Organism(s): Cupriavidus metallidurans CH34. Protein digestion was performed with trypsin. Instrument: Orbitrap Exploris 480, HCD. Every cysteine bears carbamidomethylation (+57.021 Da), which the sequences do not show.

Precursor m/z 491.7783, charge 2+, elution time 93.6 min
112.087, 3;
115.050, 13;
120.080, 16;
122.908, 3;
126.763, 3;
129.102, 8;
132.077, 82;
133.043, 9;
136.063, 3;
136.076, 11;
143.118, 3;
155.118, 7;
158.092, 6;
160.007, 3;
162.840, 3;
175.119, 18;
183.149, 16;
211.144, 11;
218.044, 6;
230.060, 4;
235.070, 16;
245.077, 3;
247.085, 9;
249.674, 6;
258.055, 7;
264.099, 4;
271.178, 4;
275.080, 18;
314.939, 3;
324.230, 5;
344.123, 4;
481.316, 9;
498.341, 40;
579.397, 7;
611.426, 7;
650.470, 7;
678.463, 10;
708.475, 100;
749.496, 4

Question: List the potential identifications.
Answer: NCPLPILR
Reliability: 99%

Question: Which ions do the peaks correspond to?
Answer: y6 = 708.475, y4 = 498.341, y1 = 175.119, b2 = 275.080, internal PL-CO = 183.149, internal PL = 211.144, y4-NH3 = 481.316, a2 = 247.085, C(cam) immonium = 133.043, y5 = 611.426, b2-NH3 = 258.055, y1-NH3 = 158.092, y4²⁺ = 249.674, internal LPI = 324.230, y2-NH3 = 271.178, R-NH3 immonium = 112.087

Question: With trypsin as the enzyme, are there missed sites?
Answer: The peptide contains none.